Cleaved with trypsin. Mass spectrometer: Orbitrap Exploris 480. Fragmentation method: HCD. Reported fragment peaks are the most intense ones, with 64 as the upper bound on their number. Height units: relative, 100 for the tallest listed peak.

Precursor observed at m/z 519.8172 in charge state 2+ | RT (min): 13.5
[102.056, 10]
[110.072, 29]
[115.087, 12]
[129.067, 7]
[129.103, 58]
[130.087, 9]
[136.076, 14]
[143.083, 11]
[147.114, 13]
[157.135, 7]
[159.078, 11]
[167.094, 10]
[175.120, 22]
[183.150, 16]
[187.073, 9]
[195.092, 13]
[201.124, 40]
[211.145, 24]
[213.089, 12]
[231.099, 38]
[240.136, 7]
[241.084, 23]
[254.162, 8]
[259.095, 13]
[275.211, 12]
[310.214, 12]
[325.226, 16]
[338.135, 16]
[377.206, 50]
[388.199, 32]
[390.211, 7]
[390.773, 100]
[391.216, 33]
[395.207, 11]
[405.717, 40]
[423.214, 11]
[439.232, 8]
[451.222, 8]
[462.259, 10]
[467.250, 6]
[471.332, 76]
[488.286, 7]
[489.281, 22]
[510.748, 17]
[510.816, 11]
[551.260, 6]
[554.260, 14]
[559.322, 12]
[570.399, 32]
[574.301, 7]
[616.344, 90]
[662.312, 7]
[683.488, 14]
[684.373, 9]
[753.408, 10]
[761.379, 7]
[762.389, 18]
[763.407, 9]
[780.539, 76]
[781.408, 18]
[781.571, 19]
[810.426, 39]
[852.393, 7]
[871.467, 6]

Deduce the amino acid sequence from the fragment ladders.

The precursor appears at m/z 519.8172 with charge 2+; its neutral mass is 1037.620 Da.

y series, read from the C-terminus, starting from water plus a proton (19.018):
y1 147.114: +128.096 = K
y2 275.211: +128.097 = K
y4 471.332: +196.121 = a gap, perhaps P + V
y5 570.399: +99.067 = V
y6 683.488: +113.089 = L/I
y7 780.539: +97.051 = P
Going from the last y ion to the whole peptide (MH+): 258.09 = a gap consistent with E + E

Combined: (258.09 Da)PLV(196.121 Da)KK. These steps give only the mass of each gap. Read L as L or I.

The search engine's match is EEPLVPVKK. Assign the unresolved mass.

258.09: EE, 258.085 by calculation
196.121: PV, 196.121 by calculation
Calculated mass 1037.612 Da; observed 1037.620 Da.

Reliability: 0.99
Fragment assignments: 390.773 (y7++), 471.332 (y4+), 780.539 (y7+), 129.103 (y1-H2O+), 231.099 (a2+), 570.399 (y5+), 241.084 (b2-H2O+), 338.135 (b3-H2O+), 325.226 (int(PVK)), 683.488 (y6+), 259.095 (b2+), 147.114 (y1+), 310.214 (int(PLV)), 275.211 (y2+), 510.816 (precursor-H2O++), 102.056 (a1+), 130.087 (y1-NH3+), 451.222 (b4-H2O+)